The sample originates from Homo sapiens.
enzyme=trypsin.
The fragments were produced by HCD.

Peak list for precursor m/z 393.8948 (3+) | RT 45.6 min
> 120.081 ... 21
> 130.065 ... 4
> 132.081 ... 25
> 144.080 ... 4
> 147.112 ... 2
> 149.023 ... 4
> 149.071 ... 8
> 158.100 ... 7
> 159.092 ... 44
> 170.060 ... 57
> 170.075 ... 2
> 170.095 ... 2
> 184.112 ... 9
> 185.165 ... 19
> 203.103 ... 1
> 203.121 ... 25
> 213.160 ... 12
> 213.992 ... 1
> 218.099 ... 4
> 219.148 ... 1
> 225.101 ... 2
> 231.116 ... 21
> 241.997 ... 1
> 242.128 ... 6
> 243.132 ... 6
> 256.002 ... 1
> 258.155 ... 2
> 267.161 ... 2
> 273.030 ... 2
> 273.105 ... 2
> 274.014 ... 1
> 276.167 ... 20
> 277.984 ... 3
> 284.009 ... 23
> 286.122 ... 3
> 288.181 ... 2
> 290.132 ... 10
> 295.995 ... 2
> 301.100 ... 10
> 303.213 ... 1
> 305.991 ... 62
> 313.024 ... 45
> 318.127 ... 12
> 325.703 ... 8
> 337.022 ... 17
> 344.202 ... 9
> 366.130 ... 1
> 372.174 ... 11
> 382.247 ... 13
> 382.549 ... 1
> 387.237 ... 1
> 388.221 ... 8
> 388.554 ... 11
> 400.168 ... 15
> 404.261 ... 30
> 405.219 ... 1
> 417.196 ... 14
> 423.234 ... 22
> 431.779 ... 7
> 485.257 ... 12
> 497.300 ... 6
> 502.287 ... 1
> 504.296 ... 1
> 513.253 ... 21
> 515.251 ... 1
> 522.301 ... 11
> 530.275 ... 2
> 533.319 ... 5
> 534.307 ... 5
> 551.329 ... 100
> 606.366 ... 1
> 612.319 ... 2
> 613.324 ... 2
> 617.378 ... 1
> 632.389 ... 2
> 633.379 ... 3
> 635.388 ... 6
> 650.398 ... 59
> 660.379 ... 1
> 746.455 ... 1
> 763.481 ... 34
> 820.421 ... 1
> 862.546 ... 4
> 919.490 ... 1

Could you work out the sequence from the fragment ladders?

From precursor m/z 393.8948 and charge 3+, the neutral mass comes to 1178.663 Da.

Reading from the C-terminal end, the y series starts at water plus a proton (19.018):
y1 147.112: +128.094 = K
y2 303.213: +156.101 = R
y3 404.261: +101.048 = T
y4 551.329: +147.068 = F
y5 650.398: +99.069 = V
y6 763.481: +113.083 = L/I
y7 862.546: +99.065 = V
Intact peptide (MH+) less the final y ion: 317.12 = a mass that would fit M + W

b series read N-terminus first; origin at a proton (1.007):
b2 318.127: +317.120 = a mass that would fit M + W
b3 417.196: +99.069 = V
b4 530.275: +113.079 = L/I

What the steps support is [gap 317.120]VLVFTRK; they leave the rest open. Any L could be I.

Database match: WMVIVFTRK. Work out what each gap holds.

317.120 Da is WM, whose residues add up to 317.120.
Peptide mass: 1178.663 Da (calculated).

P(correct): 99%
Identified fragments: imm. F 120.081, y1 147.112, imm. W 159.092, int. VI-CO 185.165, int. MV-CO 203.121, int. VI 213.160, int. MV 231.116, int. TR 258.155, y4-H2O++ 267.161, y4++ 276.167, a2 290.132, y2 303.213, b2 318.127, y5++ 325.703, int. MVI 344.202, y6++ 382.247, y3-NH3 387.237, precursor-NH3+++ 388.221, precursor-NH3+++ isotope 388.554, y3 404.261, b3 417.196, y7++ 431.779, y8++ 497.300, a4 502.287, int. VFTR 504.296, b4 530.275, y4-H2O 533.319, y4-NH3 534.307, y4 551.329, y5-H2O 632.389, y5 650.398, y6-NH3 746.455, y6 763.481, y7 862.546